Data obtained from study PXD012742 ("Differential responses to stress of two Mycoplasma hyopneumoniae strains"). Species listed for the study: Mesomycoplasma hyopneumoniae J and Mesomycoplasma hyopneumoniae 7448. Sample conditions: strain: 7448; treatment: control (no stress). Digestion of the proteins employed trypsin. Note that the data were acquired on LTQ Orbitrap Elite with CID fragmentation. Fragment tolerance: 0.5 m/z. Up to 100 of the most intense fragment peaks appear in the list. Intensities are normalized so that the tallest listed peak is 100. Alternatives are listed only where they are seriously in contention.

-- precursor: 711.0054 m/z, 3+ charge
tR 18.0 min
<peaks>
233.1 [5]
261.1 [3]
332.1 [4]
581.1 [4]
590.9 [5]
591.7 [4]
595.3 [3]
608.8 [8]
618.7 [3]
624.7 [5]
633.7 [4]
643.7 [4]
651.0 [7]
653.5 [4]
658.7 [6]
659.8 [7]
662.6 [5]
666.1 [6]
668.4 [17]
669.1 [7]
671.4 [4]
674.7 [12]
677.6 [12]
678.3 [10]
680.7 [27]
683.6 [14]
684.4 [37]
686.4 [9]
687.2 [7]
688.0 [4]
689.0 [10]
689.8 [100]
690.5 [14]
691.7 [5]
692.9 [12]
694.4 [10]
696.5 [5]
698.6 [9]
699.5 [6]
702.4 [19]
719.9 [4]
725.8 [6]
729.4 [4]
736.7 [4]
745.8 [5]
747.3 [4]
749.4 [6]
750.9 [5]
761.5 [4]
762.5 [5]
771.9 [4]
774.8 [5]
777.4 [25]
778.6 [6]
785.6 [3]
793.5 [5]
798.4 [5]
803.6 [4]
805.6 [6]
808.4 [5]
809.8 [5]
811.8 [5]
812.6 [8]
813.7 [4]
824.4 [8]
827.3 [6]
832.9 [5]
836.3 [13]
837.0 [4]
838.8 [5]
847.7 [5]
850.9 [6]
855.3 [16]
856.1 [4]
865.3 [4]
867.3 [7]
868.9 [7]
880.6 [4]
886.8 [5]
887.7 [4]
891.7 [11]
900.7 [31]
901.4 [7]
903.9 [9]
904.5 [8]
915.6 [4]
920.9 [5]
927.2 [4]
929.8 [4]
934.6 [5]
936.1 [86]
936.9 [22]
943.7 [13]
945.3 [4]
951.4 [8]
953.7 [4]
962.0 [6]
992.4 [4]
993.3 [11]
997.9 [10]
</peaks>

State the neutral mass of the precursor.
Neutral mass = 3 × (m/z − 1.00728) = 2129.994 Da.

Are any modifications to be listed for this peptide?
Affirmative: oxidation on M1 and oxidation on M5.

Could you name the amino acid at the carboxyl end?
Lysine (K)

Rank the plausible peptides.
{"M[Oxidation]LAEM[Oxidation]AVHHQSDFENIVK": 0.99}

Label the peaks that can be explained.
y6 749.4
y8 951.4
y11++ 677.6
y14++ 836.3
y15++ 900.7
y16++ 936.1
b2 261.1
b3 332.1
b16++ 943.7
b17++ 993.3
y11-H2O++ 668.4
y15-H2O++ 891.7

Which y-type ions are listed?
y6, y8, y11, y14, y15 and y16.

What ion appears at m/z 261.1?
Assignment for m/z 261.1: b2, i.e. the first 2 residues (ML), charge 1+.

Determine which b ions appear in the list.
b2, b3, b16 and b17.